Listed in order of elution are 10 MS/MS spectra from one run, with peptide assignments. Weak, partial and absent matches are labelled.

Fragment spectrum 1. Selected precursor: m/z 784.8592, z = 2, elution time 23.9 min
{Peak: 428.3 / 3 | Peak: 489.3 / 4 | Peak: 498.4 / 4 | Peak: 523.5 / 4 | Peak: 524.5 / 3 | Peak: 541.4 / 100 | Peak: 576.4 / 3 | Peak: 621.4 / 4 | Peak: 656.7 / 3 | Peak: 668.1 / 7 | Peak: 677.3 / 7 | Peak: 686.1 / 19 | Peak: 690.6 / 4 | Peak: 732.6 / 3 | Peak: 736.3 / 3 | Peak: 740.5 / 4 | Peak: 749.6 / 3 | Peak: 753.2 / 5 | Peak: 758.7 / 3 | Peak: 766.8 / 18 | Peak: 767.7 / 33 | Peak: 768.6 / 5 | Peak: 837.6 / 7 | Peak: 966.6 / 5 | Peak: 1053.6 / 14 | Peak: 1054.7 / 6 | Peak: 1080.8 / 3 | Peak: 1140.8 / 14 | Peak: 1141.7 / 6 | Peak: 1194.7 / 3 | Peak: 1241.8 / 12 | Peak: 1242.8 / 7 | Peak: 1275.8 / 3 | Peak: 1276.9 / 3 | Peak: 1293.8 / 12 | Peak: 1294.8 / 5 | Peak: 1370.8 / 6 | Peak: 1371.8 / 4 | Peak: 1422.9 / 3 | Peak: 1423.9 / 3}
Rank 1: VVETSSEM(+15.99)NSNVEK 99%
Precursor mass error: +0.2 ppm
Measured neutral mass: 1567.704 Da
Peak annotations:
{Peak: 428.3 / 3 "?" | Peak: 489.3 / 4 "?" | Peak: 498.4 / 4 "b5-H2O" | Peak: 523.5 / 4 "?" | Peak: 524.5 / 3 "?" | Peak: 541.4 / 100 "?" | Peak: 576.4 / 3 "y5" | Peak: 621.4 / 4 "y11^2+" | Peak: 656.7 / 3 "?" | Peak: 668.1 / 7 "?" | Peak: 677.3 / 7 "?" | Peak: 686.1 / 19 "y12^2+" | Peak: 690.6 / 4 "y6" | Peak: 732.6 / 3 "b7" | Peak: 736.3 / 3 "?" | Peak: 740.5 / 4 "?" | Peak: 749.6 / 3 "?" | Peak: 753.2 / 5 "?" | Peak: 758.7 / 3 "?" | Peak: 766.8 / 18 "?" | Peak: 767.7 / 33 "?" | Peak: 768.6 / 5 "?" | Peak: 837.6 / 7 "y7" | Peak: 966.6 / 5 "y8" | Peak: 1053.6 / 14 "y9" | Peak: 1054.7 / 6 "y9 13C" | Peak: 1080.8 / 3 "b10" | Peak: 1140.8 / 14 "y10" | Peak: 1141.7 / 6 "y10 13C" | Peak: 1194.7 / 3 "b11" | Peak: 1241.8 / 12 "y11" | Peak: 1242.8 / 7 "y11 13C" | Peak: 1275.8 / 3 "b12-H2O" | Peak: 1276.9 / 3 "?" | Peak: 1293.8 / 12 "b12" | Peak: 1294.8 / 5 "b12 13C" | Peak: 1370.8 / 6 "y12" | Peak: 1371.8 / 4 "y12 13C" | Peak: 1422.9 / 3 "b13" | Peak: 1423.9 / 3 "?"}

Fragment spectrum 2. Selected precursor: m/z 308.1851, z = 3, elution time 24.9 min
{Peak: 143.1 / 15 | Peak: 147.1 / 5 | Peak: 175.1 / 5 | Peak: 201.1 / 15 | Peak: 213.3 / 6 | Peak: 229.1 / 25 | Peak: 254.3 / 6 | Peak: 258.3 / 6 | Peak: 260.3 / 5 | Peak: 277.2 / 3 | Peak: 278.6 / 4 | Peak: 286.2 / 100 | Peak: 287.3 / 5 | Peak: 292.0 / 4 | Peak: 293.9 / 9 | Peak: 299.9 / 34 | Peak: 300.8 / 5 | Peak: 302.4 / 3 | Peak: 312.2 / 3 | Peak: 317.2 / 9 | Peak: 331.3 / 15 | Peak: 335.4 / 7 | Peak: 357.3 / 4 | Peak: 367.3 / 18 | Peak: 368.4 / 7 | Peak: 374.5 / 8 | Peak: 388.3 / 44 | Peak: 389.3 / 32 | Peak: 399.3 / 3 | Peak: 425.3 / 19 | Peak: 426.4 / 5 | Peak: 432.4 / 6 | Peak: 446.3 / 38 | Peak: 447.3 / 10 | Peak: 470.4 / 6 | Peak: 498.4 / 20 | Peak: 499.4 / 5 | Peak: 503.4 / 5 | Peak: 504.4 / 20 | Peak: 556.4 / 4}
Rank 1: RPIMIHR 80%
Measured neutral mass: 921.533 Da
Peak annotations:
{Peak: 143.1 / 15 "?" | Peak: 147.1 / 5 "?" | Peak: 175.1 / 5 "y1" | Peak: 201.1 / 15 "?" | Peak: 213.3 / 6 "?" | Peak: 229.1 / 25 "?" | Peak: 254.3 / 6 "b2" | Peak: 258.3 / 6 "?" | Peak: 260.3 / 5 "?" | Peak: 277.2 / 3 "?" | Peak: 278.6 / 4 "?" | Peak: 286.2 / 100 "?" | Peak: 287.3 / 5 "?" | Peak: 292.0 / 4 "?" | Peak: 293.9 / 9 "?" | Peak: 299.9 / 34 "?" | Peak: 300.8 / 5 "?" | Peak: 302.4 / 3 "?" | Peak: 312.2 / 3 "y2" | Peak: 317.2 / 9 "?" | Peak: 331.3 / 15 "?" | Peak: 335.4 / 7 "y5^2+" | Peak: 357.3 / 4 "?" | Peak: 367.3 / 18 "b3" | Peak: 368.4 / 7 "?" | Peak: 374.5 / 8 "?" | Peak: 388.3 / 44 "?" | Peak: 389.3 / 32 "?" | Peak: 399.3 / 3 "?" | Peak: 425.3 / 19 "y3" | Peak: 426.4 / 5 "y3 13C" | Peak: 432.4 / 6 "?" | Peak: 446.3 / 38 "?" | Peak: 447.3 / 10 "?" | Peak: 470.4 / 6 "?" | Peak: 498.4 / 20 "b4" | Peak: 499.4 / 5 "b4 13C" | Peak: 503.4 / 5 "?" | Peak: 504.4 / 20 "?" | Peak: 556.4 / 4 "y4"}

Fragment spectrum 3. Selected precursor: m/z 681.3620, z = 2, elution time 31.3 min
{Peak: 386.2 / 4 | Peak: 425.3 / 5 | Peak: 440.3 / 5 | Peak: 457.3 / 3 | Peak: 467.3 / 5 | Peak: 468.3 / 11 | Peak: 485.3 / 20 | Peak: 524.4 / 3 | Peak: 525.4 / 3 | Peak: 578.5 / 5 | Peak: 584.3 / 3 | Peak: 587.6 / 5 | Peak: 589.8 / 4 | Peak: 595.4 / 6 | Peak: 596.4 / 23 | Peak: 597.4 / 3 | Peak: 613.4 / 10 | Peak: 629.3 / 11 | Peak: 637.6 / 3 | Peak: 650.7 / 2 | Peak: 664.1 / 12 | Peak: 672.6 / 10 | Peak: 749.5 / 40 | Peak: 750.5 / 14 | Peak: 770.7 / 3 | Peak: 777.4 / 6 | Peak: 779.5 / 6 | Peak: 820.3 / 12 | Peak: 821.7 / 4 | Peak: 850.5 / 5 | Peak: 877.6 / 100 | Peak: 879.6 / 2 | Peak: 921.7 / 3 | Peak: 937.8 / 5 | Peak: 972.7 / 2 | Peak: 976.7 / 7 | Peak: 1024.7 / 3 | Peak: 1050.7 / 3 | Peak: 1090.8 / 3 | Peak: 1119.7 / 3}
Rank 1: VATNVGAPQVSYR 99%
Precursor mass error: -0.3 ppm
Measured neutral mass: 1360.709 Da
Peak annotations:
{Peak: 386.2 / 4 "b4" | Peak: 425.3 / 5 "y3" | Peak: 440.3 / 5 "?" | Peak: 457.3 / 3 "a5" | Peak: 467.3 / 5 "b5-H2O" | Peak: 468.3 / 11 "b5-NH3" | Peak: 485.3 / 20 "b5" | Peak: 524.4 / 3 "?" | Peak: 525.4 / 3 "?" | Peak: 578.5 / 5 "?" | Peak: 584.3 / 3 "?" | Peak: 587.6 / 5 "?" | Peak: 589.8 / 4 "?" | Peak: 595.4 / 6 "b7-H2O" | Peak: 596.4 / 23 "b7-NH3 or y11^2+" | Peak: 597.4 / 3 "?" | Peak: 613.4 / 10 "b7" | Peak: 629.3 / 11 "?" | Peak: 637.6 / 3 "?" | Peak: 650.7 / 2 "?" | Peak: 664.1 / 12 "?" | Peak: 672.6 / 10 "parent-H2O^2+" | Peak: 749.5 / 40 "y6" | Peak: 750.5 / 14 "y6 13C" | Peak: 770.7 / 3 "?" | Peak: 777.4 / 6 "?" | Peak: 779.5 / 6 "?" | Peak: 820.3 / 12 "?" | Peak: 821.7 / 4 "?" | Peak: 850.5 / 5 "?" | Peak: 877.6 / 100 "y8" | Peak: 879.6 / 2 "?" | Peak: 921.7 / 3 "?" | Peak: 937.8 / 5 "?" | Peak: 972.7 / 2 "?" | Peak: 976.7 / 7 "y9" | Peak: 1024.7 / 3 "b11" | Peak: 1050.7 / 3 "?" | Peak: 1090.8 / 3 "?" | Peak: 1119.7 / 3 "?"}

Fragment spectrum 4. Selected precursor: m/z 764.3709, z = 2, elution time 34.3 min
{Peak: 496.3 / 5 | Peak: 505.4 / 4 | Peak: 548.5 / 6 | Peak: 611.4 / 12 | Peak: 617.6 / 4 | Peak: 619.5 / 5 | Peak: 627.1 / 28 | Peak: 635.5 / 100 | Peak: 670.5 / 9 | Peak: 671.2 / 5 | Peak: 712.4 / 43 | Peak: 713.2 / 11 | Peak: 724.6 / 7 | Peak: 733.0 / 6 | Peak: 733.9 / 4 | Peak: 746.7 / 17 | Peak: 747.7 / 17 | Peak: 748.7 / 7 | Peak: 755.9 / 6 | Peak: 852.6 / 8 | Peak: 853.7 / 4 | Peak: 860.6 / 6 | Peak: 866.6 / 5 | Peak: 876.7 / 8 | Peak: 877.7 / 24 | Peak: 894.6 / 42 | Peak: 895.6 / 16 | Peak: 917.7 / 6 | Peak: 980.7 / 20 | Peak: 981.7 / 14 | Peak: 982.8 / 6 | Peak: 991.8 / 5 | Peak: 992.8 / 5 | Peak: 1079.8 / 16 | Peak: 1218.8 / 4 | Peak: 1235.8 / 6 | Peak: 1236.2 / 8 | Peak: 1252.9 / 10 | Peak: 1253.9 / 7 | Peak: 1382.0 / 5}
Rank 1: STLM(+15.99)VGAQLN(+0.98)GEYK 98%
Precursor mass error: -0.9 ppm
Measured neutral mass: 1526.727 Da
Peak annotations:
{Peak: 496.3 / 5 "y4" | Peak: 505.4 / 4 "?" | Peak: 548.5 / 6 "b5" | Peak: 611.4 / 12 "y5" | Peak: 617.6 / 4 "?" | Peak: 619.5 / 5 "?" | Peak: 627.1 / 28 "?" | Peak: 635.5 / 100 "?" | Peak: 670.5 / 9 "y12^2+" | Peak: 671.2 / 5 "?" | Peak: 712.4 / 43 "?" | Peak: 713.2 / 11 "?" | Peak: 724.6 / 7 "y6" | Peak: 733.0 / 6 "?" | Peak: 733.9 / 4 "?" | Peak: 746.7 / 17 "?" | Peak: 747.7 / 17 "?" | Peak: 748.7 / 7 "?" | Peak: 755.9 / 6 "?" | Peak: 852.6 / 8 "y7" | Peak: 853.7 / 4 "y7 13C" | Peak: 860.6 / 6 "?" | Peak: 866.6 / 5 "?" | Peak: 876.7 / 8 "?" | Peak: 877.7 / 24 "?" | Peak: 894.6 / 42 "?" | Peak: 895.6 / 16 "?" | Peak: 917.7 / 6 "b9" | Peak: 980.7 / 20 "y9" | Peak: 981.7 / 14 "y9 13C" | Peak: 982.8 / 6 "?" | Peak: 991.8 / 5 "?" | Peak: 992.8 / 5 "?" | Peak: 1079.8 / 16 "y10" | Peak: 1218.8 / 4 "b12" | Peak: 1235.8 / 6 "?" | Peak: 1236.2 / 8 "?" | Peak: 1252.9 / 10 "?" | Peak: 1253.9 / 7 "?" | Peak: 1382.0 / 5 "?"}

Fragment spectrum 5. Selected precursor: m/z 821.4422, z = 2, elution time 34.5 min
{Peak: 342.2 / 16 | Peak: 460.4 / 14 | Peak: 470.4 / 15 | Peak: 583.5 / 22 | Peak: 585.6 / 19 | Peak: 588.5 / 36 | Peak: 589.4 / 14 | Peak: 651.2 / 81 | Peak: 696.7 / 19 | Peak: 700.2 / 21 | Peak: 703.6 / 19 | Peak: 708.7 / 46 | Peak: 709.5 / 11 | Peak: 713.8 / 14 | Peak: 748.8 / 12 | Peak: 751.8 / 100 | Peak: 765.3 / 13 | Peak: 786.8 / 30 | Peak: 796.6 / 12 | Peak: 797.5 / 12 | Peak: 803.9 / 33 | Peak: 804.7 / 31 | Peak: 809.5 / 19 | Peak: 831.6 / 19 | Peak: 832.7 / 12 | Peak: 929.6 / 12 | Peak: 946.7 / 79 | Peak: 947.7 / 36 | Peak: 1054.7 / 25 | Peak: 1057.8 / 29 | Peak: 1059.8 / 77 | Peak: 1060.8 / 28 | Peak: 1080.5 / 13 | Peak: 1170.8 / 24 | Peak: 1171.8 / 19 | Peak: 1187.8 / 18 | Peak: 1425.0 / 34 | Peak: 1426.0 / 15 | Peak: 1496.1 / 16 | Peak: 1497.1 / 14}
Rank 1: LLN(+0.98)LQIDQDKNQAK 98%
Precursor mass error: -2.1 ppm
Measured neutral mass: 1640.870 Da
Peak annotations:
{Peak: 342.2 / 16 "?" | Peak: 460.4 / 14 "y4" | Peak: 470.4 / 15 "?" | Peak: 583.5 / 22 "b5" | Peak: 585.6 / 19 "y10-H2O^2+" | Peak: 588.5 / 36 "y5" | Peak: 589.4 / 14 "y5 13C" | Peak: 651.2 / 81 "y11^2+" | Peak: 696.7 / 19 "b6" | Peak: 700.2 / 21 "?" | Peak: 703.6 / 19 "y6" | Peak: 708.7 / 46 "y12^2+" | Peak: 709.5 / 11 "?" | Peak: 713.8 / 14 "?" | Peak: 748.8 / 12 "b13^2+" | Peak: 751.8 / 100 "?" | Peak: 765.3 / 13 "y13^2+" | Peak: 786.8 / 30 "?" | Peak: 796.6 / 12 "?" | Peak: 797.5 / 12 "?" | Peak: 803.9 / 33 "?" | Peak: 804.7 / 31 "?" | Peak: 809.5 / 19 "?" | Peak: 831.6 / 19 "y7" | Peak: 832.7 / 12 "y7 13C" | Peak: 929.6 / 12 "y8-NH3" | Peak: 946.7 / 79 "y8" | Peak: 947.7 / 36 "y8 13C" | Peak: 1054.7 / 25 "b9" | Peak: 1057.8 / 29 "?" | Peak: 1059.8 / 77 "y9" | Peak: 1060.8 / 28 "y9 13C" | Peak: 1080.5 / 13 "?" | Peak: 1170.8 / 24 "y10-NH3" | Peak: 1171.8 / 19 "y10-NH3 13C" | Peak: 1187.8 / 18 "y10" | Peak: 1425.0 / 34 "b12" | Peak: 1426.0 / 15 "b12 13C" | Peak: 1496.1 / 16 "b13" | Peak: 1497.1 / 14 "b13 13C"}

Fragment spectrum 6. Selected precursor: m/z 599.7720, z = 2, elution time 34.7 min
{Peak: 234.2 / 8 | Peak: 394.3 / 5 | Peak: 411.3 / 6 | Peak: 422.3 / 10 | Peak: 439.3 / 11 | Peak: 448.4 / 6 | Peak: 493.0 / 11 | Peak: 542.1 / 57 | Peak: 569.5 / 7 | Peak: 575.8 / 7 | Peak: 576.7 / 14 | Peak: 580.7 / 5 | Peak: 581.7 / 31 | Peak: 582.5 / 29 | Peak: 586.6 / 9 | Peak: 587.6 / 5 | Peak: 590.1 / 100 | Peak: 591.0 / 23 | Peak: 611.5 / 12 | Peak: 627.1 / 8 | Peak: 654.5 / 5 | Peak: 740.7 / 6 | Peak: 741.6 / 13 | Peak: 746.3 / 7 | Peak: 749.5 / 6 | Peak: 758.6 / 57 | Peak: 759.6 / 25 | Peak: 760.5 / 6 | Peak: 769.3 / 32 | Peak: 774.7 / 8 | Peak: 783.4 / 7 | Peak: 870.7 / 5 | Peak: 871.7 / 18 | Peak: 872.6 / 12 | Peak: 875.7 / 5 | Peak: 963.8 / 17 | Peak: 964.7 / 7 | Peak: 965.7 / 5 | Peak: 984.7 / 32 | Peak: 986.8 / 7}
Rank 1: DVNESSWFSK 99%
Precursor mass error: -0.6 ppm
Measured neutral mass: 1197.529 Da
Peak annotations:
{Peak: 234.2 / 8 "y2" | Peak: 394.3 / 5 "?" | Peak: 411.3 / 6 "?" | Peak: 422.3 / 10 "?" | Peak: 439.3 / 11 "?" | Peak: 448.4 / 6 "?" | Peak: 493.0 / 11 "y8^2+" | Peak: 542.1 / 57 "?" | Peak: 569.5 / 7 "?" | Peak: 575.8 / 7 "?" | Peak: 576.7 / 14 "?" | Peak: 580.7 / 5 "?" | Peak: 581.7 / 31 "?" | Peak: 582.5 / 29 "?" | Peak: 586.6 / 9 "?" | Peak: 587.6 / 5 "?" | Peak: 590.1 / 100 "?" | Peak: 591.0 / 23 "?" | Peak: 611.5 / 12 "?" | Peak: 627.1 / 8 "?" | Peak: 654.5 / 5 "y5" | Peak: 740.7 / 6 "?" | Peak: 741.6 / 13 "y6" | Peak: 746.3 / 7 "?" | Peak: 749.5 / 6 "?" | Peak: 758.6 / 57 "?" | Peak: 759.6 / 25 "?" | Peak: 760.5 / 6 "?" | Peak: 769.3 / 32 "?" | Peak: 774.7 / 8 "?" | Peak: 783.4 / 7 "?" | Peak: 870.7 / 5 "y7" | Peak: 871.7 / 18 "?" | Peak: 872.6 / 12 "?" | Peak: 875.7 / 5 "?" | Peak: 963.8 / 17 "?" | Peak: 964.7 / 7 "?" | Peak: 965.7 / 5 "?" | Peak: 984.7 / 32 "y8" | Peak: 986.8 / 7 "?"}

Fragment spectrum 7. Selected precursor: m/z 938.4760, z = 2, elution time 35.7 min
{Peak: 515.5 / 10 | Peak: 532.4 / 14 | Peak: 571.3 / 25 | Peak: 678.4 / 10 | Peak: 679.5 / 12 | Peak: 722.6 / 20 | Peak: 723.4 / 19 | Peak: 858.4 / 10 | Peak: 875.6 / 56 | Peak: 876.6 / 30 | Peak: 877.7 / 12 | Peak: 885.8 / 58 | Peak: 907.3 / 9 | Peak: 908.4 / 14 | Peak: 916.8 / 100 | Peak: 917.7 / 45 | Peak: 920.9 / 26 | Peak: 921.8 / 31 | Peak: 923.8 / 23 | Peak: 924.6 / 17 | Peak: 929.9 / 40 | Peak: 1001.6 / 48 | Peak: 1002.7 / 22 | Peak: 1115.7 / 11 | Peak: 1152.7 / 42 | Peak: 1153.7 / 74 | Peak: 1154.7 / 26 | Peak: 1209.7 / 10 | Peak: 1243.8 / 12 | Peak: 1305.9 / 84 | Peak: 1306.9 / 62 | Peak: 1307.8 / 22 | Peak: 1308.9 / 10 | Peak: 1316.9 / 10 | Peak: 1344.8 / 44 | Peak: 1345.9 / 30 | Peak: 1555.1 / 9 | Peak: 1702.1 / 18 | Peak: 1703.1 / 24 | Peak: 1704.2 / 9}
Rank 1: (+57.02)-SGGGVRPGFEGGQTPLFR 30%
Measured neutral mass: 1874.937 Da
Peak annotations:
{Peak: 515.5 / 10 "y4-NH3" | Peak: 532.4 / 14 "y4" | Peak: 571.3 / 25 "b6" | Peak: 678.4 / 10 "?" | Peak: 679.5 / 12 "?" | Peak: 722.6 / 20 "y13-H2O^2+" | Peak: 723.4 / 19 "?" | Peak: 858.4 / 10 "?" | Peak: 875.6 / 56 "y8" | Peak: 876.6 / 30 "y8 13C" | Peak: 877.7 / 12 "?" | Peak: 885.8 / 58 "?" | Peak: 907.3 / 9 "?" | Peak: 908.4 / 14 "?" | Peak: 916.8 / 100 "?" | Peak: 917.7 / 45 "?" | Peak: 920.9 / 26 "?" | Peak: 921.8 / 31 "?" | Peak: 923.8 / 23 "?" | Peak: 924.6 / 17 "?" | Peak: 929.9 / 40 "parent-H2O^2+" | Peak: 1001.6 / 48 "b10" | Peak: 1002.7 / 22 "b10 13C" | Peak: 1115.7 / 11 "b12" | Peak: 1152.7 / 42 "?" | Peak: 1153.7 / 74 "?" | Peak: 1154.7 / 26 "?" | Peak: 1209.7 / 10 "?" | Peak: 1243.8 / 12 "b13" | Peak: 1305.9 / 84 "y12" | Peak: 1306.9 / 62 "y12 13C" | Peak: 1307.8 / 22 "?" | Peak: 1308.9 / 10 "?" | Peak: 1316.9 / 10 "?" | Peak: 1344.8 / 44 "b14" | Peak: 1345.9 / 30 "b14 13C" | Peak: 1555.1 / 9 "b16" | Peak: 1702.1 / 18 "b17" | Peak: 1703.1 / 24 "?" | Peak: 1704.2 / 9 "?"}

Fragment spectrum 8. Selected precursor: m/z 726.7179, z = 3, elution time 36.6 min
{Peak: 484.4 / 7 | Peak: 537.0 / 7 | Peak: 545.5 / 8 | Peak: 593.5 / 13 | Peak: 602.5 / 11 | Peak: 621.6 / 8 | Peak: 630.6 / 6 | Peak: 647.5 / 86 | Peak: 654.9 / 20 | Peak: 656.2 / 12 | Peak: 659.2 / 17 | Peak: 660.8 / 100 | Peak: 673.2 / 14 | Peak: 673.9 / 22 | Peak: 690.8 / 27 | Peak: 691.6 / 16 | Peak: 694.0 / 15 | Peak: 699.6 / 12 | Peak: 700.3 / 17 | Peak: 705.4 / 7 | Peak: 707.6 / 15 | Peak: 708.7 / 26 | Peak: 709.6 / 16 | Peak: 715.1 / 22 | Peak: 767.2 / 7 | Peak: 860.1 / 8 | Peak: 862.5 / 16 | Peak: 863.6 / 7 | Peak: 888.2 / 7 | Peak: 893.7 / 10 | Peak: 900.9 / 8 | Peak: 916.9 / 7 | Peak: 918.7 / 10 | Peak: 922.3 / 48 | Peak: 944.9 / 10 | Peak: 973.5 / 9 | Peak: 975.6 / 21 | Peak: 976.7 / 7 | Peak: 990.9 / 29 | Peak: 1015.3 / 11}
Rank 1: no confident match
Measured neutral mass: 2177.132 Da

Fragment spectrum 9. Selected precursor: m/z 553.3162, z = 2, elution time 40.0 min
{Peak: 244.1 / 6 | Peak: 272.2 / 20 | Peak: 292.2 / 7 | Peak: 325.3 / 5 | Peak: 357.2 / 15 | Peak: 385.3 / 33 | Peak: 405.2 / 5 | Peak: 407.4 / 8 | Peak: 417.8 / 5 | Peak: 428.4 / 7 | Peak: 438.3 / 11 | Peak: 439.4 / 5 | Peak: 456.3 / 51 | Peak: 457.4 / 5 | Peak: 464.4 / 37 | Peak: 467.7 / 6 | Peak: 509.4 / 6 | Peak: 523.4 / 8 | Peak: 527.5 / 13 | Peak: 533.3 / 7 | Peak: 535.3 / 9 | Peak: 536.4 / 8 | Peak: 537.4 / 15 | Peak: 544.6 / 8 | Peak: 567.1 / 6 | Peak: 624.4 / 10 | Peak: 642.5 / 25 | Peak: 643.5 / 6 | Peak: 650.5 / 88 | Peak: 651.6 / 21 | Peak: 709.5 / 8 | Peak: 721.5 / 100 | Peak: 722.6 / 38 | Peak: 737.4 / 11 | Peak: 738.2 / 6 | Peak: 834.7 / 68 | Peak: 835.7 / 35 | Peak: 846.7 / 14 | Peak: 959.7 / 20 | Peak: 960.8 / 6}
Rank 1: N(+0.98)GVLAVSGFIK 98%
Precursor mass error: -0.1 ppm
Measured neutral mass: 1104.618 Da
Peak annotations:
{Peak: 244.1 / 6 "?" | Peak: 272.2 / 20 "b3" | Peak: 292.2 / 7 "?" | Peak: 325.3 / 5 "?" | Peak: 357.2 / 15 "a4" | Peak: 385.3 / 33 "b4" | Peak: 405.2 / 5 "?" | Peak: 407.4 / 8 "y3" | Peak: 417.8 / 5 "y8^2+" | Peak: 428.4 / 7 "a5" | Peak: 438.3 / 11 "b5-H2O" | Peak: 439.4 / 5 "?" | Peak: 456.3 / 51 "b5" | Peak: 457.4 / 5 "b5 13C" | Peak: 464.4 / 37 "y4" | Peak: 467.7 / 6 "?" | Peak: 509.4 / 6 "?" | Peak: 523.4 / 8 "?" | Peak: 527.5 / 13 "?" | Peak: 533.3 / 7 "?" | Peak: 535.3 / 9 "?" | Peak: 536.4 / 8 "?" | Peak: 537.4 / 15 "b6-H2O" | Peak: 544.6 / 8 "parent-H2O^2+" | Peak: 567.1 / 6 "?" | Peak: 624.4 / 10 "b7-H2O" | Peak: 642.5 / 25 "b7" | Peak: 643.5 / 6 "b7 13C" | Peak: 650.5 / 88 "y6" | Peak: 651.6 / 21 "y6 13C" | Peak: 709.5 / 8 "?" | Peak: 721.5 / 100 "y7" | Peak: 722.6 / 38 "y7 13C" | Peak: 737.4 / 11 "?" | Peak: 738.2 / 6 "?" | Peak: 834.7 / 68 "y8" | Peak: 835.7 / 35 "y8 13C" | Peak: 846.7 / 14 "b9" | Peak: 959.7 / 20 "b10" | Peak: 960.8 / 6 "b10 13C"}

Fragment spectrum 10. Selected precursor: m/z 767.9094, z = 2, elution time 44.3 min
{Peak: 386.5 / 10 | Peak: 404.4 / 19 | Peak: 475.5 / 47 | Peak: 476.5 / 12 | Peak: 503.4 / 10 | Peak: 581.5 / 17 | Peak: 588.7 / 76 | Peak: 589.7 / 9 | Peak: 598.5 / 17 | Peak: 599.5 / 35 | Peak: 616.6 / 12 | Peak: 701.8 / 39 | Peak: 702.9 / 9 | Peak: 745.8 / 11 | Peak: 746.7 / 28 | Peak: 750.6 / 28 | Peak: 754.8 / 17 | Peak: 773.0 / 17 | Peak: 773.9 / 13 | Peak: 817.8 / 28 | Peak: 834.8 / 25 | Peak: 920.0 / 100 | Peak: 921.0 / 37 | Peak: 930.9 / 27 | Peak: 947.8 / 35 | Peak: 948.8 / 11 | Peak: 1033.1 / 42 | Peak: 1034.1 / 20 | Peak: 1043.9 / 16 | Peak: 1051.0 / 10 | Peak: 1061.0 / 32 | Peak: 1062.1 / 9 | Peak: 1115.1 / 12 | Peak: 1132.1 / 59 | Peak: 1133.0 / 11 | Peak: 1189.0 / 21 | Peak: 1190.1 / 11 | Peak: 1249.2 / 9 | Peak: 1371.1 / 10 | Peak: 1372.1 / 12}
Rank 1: (+57.02)-GGDDTLFALIAGTVK 30% or GGD(+57.02)DTLFALIAGTVK 15% or GGDD(+57.02)TLFALIAGTVK 15%
Measured neutral mass: 1533.804 Da
Peak annotations for the first candidate:
{Peak: 386.5 / 10 "y4-H2O" | Peak: 404.4 / 19 "y4" | Peak: 475.5 / 47 "y5" | Peak: 476.5 / 12 "y5 13C" | Peak: 503.4 / 10 "b5" | Peak: 581.5 / 17 "?" | Peak: 588.7 / 76 "y6" | Peak: 589.7 / 9 "y6 13C" | Peak: 598.5 / 17 "b6-H2O" | Peak: 599.5 / 35 "?" | Peak: 616.6 / 12 "b6" | Peak: 701.8 / 39 "y7" | Peak: 702.9 / 9 "y7 13C" | Peak: 745.8 / 11 "b7-H2O" | Peak: 746.7 / 28 "?" | Peak: 750.6 / 28 "?" | Peak: 754.8 / 17 "y8-H2O" | Peak: 773.0 / 17 "?" | Peak: 773.9 / 13 "?" | Peak: 817.8 / 28 "?" | Peak: 834.8 / 25 "b8" | Peak: 920.0 / 100 "y9" | Peak: 921.0 / 37 "y9 13C" | Peak: 930.9 / 27 "?" | Peak: 947.8 / 35 "b9" | Peak: 948.8 / 11 "b9 13C" | Peak: 1033.1 / 42 "y10" | Peak: 1034.1 / 20 "y10 13C" | Peak: 1043.9 / 16 "?" | Peak: 1051.0 / 10 "?" | Peak: 1061.0 / 32 "b10" | Peak: 1062.1 / 9 "b10 13C" | Peak: 1115.1 / 12 "?" | Peak: 1132.1 / 59 "?" | Peak: 1133.0 / 11 "?" | Peak: 1189.0 / 21 "b12" | Peak: 1190.1 / 11 "b12 13C" | Peak: 1249.2 / 9 "y12" | Peak: 1371.1 / 10 "b14-H2O" | Peak: 1372.1 / 12 "?"}

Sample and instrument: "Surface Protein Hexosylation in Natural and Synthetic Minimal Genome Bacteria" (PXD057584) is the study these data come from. Organisms in this study: Mycoplasmoides genitalium G37 and Mycoplasma mycoides subsp. capri str. GM12. Digest: trypsin. Mass spectrometer: LTQ Orbitrap Velos Pro. Fragment tolerance: 0.5 m/z.